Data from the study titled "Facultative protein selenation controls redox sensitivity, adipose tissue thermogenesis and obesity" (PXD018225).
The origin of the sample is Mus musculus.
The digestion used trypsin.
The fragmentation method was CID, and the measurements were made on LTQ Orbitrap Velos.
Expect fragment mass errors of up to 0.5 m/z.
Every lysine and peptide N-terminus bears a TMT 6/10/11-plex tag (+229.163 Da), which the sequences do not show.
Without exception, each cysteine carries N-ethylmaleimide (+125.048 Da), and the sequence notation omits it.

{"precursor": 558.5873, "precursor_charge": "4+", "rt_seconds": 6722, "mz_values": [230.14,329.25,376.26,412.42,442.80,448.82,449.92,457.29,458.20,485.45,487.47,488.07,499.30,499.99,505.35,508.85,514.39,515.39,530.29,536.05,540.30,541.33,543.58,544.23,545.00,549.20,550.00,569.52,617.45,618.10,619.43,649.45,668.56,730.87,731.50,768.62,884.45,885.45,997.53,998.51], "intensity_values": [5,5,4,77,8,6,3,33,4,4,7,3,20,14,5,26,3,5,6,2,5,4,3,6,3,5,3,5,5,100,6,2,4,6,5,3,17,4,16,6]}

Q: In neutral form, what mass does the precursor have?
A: The m/z less the proton mass (1.00728), all multiplied by 4, is 2230.320 Da.

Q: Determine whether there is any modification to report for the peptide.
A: None to report.

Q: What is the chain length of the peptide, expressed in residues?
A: 14 residues long.

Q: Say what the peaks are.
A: {"376.26": "y1", "505.35": "y2", "618.10": "y3"}

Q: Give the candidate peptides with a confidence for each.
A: DLAGALDEKELIEK [firm]